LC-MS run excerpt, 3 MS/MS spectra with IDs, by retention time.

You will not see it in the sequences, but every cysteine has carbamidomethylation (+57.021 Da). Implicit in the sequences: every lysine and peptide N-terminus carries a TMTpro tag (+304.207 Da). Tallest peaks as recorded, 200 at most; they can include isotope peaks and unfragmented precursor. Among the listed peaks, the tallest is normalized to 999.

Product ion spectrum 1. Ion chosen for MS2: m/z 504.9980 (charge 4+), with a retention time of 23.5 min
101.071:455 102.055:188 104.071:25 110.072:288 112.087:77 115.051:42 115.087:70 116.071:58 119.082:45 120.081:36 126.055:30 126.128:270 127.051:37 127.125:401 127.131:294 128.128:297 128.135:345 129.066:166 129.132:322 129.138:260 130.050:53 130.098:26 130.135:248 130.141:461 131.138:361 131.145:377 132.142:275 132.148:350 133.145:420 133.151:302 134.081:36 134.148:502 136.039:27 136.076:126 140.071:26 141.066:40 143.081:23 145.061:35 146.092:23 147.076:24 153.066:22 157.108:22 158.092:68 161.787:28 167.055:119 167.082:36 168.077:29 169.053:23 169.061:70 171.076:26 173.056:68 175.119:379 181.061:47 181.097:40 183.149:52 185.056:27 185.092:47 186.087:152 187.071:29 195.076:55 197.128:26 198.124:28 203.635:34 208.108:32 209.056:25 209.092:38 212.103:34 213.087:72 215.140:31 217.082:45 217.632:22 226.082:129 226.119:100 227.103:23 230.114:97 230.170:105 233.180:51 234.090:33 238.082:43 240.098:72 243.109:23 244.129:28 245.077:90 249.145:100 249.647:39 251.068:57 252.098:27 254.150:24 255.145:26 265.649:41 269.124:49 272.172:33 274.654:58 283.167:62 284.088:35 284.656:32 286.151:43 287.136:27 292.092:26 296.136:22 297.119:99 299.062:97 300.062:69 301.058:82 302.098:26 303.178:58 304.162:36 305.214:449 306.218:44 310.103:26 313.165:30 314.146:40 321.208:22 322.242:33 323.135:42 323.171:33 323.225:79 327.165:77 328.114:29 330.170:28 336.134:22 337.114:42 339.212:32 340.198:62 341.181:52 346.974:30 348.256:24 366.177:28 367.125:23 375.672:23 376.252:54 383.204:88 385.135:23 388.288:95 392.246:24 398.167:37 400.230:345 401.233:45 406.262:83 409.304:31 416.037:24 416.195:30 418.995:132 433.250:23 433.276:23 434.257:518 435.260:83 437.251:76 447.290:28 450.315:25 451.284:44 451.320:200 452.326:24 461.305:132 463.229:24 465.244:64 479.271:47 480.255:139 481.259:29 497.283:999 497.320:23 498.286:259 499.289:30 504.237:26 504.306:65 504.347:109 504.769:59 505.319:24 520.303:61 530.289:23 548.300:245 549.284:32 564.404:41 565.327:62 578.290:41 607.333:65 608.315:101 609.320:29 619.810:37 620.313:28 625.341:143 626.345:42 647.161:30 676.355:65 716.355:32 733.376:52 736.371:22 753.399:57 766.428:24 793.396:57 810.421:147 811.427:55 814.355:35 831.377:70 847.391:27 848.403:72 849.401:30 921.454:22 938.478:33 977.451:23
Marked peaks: y1 +R 175.119, y2 +Q 303.178, y3 +P 400.230, y4 +P 497.283, y4++ 249.145, y5 +Q 625.341, y6 +Q 753.399, y7 +G 810.421, y8 +Q 938.478, b1 +E 434.257, b2 +N 548.300, b3 +Q 676.355, b4 +G 733.376, b5 +D 848.403, b6 +E 977.451, y1-H2O 157.108, y1-NH3 158.092, y2-NH3 286.151, y3-NH3 383.204, y4-H2O 479.271, y4-NH3 480.255, y5-NH3 608.315, y6-NH3 736.371, y7-NH3 793.396, y8-NH3 921.454, b2-H2O 530.289, b4-NH3 716.355, b5-NH3 831.377, a1 406.262, a2 520.303, GD-CO internal 145.061, GD internal 173.056, QG internal 186.087, QP-CO internal 198.124, TQ-H2O internal 212.103, DE-CO internal 217.082, QP internal 226.119, TQ internal 230.114, NQ internal 243.109, DE internal 245.077, TQG-H2O internal 269.124, GDE-H2O internal 284.088, TQG internal 287.136, GDE internal 302.098, QGQ internal 314.146, QPP internal 323.171, imm(Q) 101.071, imm(E) 102.055, imm(R-NH3) 112.087, whole tag 305.214, reporter 126.128, reporter 127.125, reporter 127.131, reporter 128.128, reporter 128.135, reporter 129.132, reporter 129.138, reporter 130.135, reporter 130.141, reporter 131.138, reporter 131.145, reporter 132.142, reporter 132.148, reporter 133.145, reporter 133.151, reporter 134.148, y4++ isotope 249.647, whole tag isotope 306.218, y3 isotope 401.233, b1 isotope 435.260, y4-NH3 isotope 481.259, y4 isotope 498.286, y4 2nd isotope 499.289, y5-NH3 isotope 609.320, y5 isotope 626.345, y7 isotope 811.427, b5 isotope 849.401
Best hit: ENQGDETQGQQPPQR at M+1 [very high]
Matched intensity: 67%
Backbone bonds with an ion: 14 of 14
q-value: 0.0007
Protein: Y-box-binding protein 1 (YBX1, P67809)
Protein positions: 265-279
Protein's organism: Homo sapiens

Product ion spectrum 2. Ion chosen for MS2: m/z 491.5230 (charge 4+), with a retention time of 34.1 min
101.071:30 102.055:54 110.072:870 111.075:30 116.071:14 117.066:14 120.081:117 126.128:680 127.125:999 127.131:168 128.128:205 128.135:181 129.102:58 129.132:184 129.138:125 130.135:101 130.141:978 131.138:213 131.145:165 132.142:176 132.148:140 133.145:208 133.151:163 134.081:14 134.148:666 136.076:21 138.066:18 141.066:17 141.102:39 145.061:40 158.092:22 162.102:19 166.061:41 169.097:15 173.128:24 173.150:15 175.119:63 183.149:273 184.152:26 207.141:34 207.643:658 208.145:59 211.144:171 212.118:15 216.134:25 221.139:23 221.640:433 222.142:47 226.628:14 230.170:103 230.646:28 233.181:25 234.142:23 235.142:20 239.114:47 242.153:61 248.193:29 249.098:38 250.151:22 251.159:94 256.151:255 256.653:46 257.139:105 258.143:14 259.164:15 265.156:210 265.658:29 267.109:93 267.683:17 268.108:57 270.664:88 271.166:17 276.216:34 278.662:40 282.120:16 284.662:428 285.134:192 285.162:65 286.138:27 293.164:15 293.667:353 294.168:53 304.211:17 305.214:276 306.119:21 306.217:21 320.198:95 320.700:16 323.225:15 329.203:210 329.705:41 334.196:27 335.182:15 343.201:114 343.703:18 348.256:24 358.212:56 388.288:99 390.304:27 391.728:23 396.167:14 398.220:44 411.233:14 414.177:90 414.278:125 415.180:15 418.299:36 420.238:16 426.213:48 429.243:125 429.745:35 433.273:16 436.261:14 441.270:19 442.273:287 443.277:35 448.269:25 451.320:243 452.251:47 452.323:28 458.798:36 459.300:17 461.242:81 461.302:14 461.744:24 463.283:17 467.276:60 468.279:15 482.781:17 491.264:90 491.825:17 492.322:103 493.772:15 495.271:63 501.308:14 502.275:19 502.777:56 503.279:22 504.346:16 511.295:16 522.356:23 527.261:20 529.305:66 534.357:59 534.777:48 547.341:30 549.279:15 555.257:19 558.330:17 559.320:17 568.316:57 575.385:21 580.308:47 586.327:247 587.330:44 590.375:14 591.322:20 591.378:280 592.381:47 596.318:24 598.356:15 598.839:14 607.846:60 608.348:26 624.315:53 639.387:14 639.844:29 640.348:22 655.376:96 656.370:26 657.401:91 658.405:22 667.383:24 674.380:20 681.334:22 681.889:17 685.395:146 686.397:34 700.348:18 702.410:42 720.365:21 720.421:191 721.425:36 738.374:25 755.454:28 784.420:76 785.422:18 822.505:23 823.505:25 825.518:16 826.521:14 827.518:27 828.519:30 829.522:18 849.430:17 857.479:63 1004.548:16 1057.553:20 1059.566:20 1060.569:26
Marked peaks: y1 +K 451.320, y2 +M(+15.99) 598.356, y3 +G 655.376, y4 +E 784.420, y5++ +H 461.242, y6++ +F 534.777, y7++ +I 591.322, y8++ +P 639.844, b1 +H 442.273, b1++ 221.640, b2 +S 529.305, b2++ 265.156, b3 +G 586.327, b3++ 293.667, b4 +V 685.395, b4++ 343.201, b5++ +P 391.728, b6++ +I 448.269, y2-CH4SO 534.357, y3-CH4SO 591.378, y4-CH4SO 720.421, y5-CH4SO 857.479, y5-CH4SO++ 429.243, y6-CH4SO 1004.548, y6-CH4SO++ 502.777, y7-CH4SO++ 559.320, y8-CH4SO++ 607.846, b2-H2O 511.295, b2-H2O++ 256.151, b3-H2O 568.316, b3-H2O++ 284.662, b4-H2O 667.383, b4-H2O++ 334.196, a1 414.278, a2 501.308, a3 558.330, a4 657.401, SG-CO internal 117.066, SG internal 145.061, PI-CO internal 183.149, PI internal 211.144, HE-CO internal 239.114, HE-H2O internal 249.098, FH-CO internal 257.139, HE internal 267.109, FH internal 285.134, PIF internal 358.212, FHE-H2O internal 396.167, IFH internal 398.220, FHE internal 414.177, PIFH internal 495.271, IFHE internal 527.261, PIFHE internal 624.315, PIFHEG internal 681.334, imm(E) 102.055, imm(H) 110.072, imm(F) 120.081, whole tag 305.214, reporter 126.128, reporter 127.125, reporter 127.131, reporter 128.128, reporter 128.135, reporter 129.132, reporter 129.138, reporter 130.135, reporter 130.141, reporter 131.138, reporter 131.145, reporter 132.142, reporter 132.148, reporter 133.145, reporter 133.151, reporter 134.148, imm(H) isotope 111.075, PI-CO internal isotope 184.152, b1++ isotope 222.142, b2-H2O++ isotope 256.653, FH-CO internal isotope 258.143, b2++ isotope 265.658, b3-H2O++ isotope 285.162, FH internal isotope 286.138, b3++ isotope 294.168, whole tag isotope 306.217, b4++ isotope 343.703, FHE internal isotope 415.180, y5-CH4SO++ isotope 429.745, b1 isotope 443.277, y1 isotope 452.323, y5++ isotope 461.744, y6-CH4SO++ isotope 503.279, b3 isotope 587.330, y3-CH4SO isotope 592.381, y8-CH4SO++ isotope 608.348, y8++ isotope 640.348, a4 isotope 658.405, b4 isotope 686.397, y4-CH4SO isotope 721.425, y4 isotope 785.422
Best hit: HSGVPIFHEGM(+15.99)K [very high]
Precursor mass error: -0.7 ppm
Matched intensity: 78%
Backbone bonds with an ion: 11 of 11
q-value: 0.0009
Protein: Cysteine and histidine-rich domain-containing protein 1 (CHORDC1, Q9UHD1)
Protein positions: 179-190
Protein's organism: Homo sapiens

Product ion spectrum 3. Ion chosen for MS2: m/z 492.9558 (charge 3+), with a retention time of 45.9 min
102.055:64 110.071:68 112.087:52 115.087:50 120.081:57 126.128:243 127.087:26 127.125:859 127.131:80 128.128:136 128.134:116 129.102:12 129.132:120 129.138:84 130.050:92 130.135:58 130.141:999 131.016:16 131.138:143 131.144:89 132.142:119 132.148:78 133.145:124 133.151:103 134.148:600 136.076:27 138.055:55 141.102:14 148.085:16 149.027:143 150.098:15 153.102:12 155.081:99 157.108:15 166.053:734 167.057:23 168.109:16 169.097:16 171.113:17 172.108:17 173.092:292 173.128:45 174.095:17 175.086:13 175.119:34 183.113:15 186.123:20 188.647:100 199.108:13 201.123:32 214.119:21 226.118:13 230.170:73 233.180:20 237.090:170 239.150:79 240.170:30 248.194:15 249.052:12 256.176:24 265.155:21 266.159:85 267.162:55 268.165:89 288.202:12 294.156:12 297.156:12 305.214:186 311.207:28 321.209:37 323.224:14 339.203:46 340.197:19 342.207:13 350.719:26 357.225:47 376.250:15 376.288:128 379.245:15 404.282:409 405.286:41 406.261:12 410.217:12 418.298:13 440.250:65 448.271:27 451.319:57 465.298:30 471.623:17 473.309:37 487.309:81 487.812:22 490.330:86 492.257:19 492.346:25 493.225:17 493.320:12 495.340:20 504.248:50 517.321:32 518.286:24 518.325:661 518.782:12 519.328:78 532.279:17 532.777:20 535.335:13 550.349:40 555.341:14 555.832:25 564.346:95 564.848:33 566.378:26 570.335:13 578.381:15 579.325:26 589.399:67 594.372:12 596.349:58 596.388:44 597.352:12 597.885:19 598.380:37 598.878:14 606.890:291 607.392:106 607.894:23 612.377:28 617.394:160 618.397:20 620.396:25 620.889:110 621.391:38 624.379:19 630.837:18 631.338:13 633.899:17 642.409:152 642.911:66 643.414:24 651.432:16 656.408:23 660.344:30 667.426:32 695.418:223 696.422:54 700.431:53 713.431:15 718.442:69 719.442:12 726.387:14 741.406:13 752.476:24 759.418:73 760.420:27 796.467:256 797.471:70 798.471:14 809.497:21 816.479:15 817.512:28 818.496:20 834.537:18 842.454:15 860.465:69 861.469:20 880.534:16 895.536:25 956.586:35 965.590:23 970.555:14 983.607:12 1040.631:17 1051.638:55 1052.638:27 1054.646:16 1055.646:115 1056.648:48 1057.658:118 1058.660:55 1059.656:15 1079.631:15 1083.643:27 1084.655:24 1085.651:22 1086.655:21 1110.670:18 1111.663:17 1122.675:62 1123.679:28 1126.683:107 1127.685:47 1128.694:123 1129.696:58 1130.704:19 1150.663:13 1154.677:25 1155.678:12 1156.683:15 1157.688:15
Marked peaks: y1 +M(+15.99) 166.053, y2 +A 237.090, y5 +PGL 504.248, y6 +R 660.344, y7 +V 759.418, y8 +T 860.465, b1 +V 404.282, b2 +N 518.325, b3 +V 617.394, b4 +T 718.442, b5 +V 817.512, b6++ +R 487.309, b8++ +PG 564.346, b9++ +L 620.889, b10++ +A 656.408, y1-CH4SO 102.055, y2-CH4SO 173.092, y5-CH4SO 440.250, y6-CH4SO 596.349, y7-CH4SO 695.418, y8-CH4SO 796.467, y8-H2O 842.454, y9-CH4SO 895.536, b4-H2O 700.431, b6-NH3 956.586, b8-H2O++ 555.341, b8-NH3++ 555.832, b9-NH3++ 612.377, a1 376.288, a2 490.330, a3 589.399, prec-CH4SO+++ 471.623, PG-CO internal 127.087, PG internal 155.081, GL internal 171.113, VT-CO internal 173.128, VT-H2O internal 183.113, NV-CO internal 186.123, VT internal 201.123, NV internal 214.119, VR internal 256.176, PGL internal 268.165, PGLA internal 339.203, TVR internal 357.225, imm(R-NH3) 112.087, whole tag 305.214, reporter 126.128, reporter 127.125, reporter 127.131, reporter 128.128, reporter 128.134, reporter 129.132, reporter 129.138, reporter 130.135, reporter 130.141, reporter 131.138, reporter 131.144, reporter 132.142, reporter 132.148, reporter 133.145, reporter 133.151, reporter 134.148, y1 isotope 167.057, y2-CH4SO isotope 174.095, b1 isotope 405.286, b6++ isotope 487.812, b2 isotope 519.328, b8++ isotope 564.848, y6-CH4SO isotope 597.352, b3 isotope 618.397, b9++ isotope 621.391, y7-CH4SO isotope 696.422, b4 isotope 719.442, y7 isotope 760.420, y8-CH4SO isotope 797.471, y8-CH4SO 2nd isotope 798.471, y8 isotope 861.469
Best hit: VNVTVRPGLAM(+15.99) [very high]
Precursor mass error: +0.1 ppm
Matched intensity: 69%
Backbone bonds with an ion: 9 of 10
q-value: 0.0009

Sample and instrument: Derived from Homo sapiens. Recorded for this sample: strain: PC3; fraction: 12. Proteins were subjected to digestion with trypsin. Instrument and fragmentation method: Q Exactive, HCD.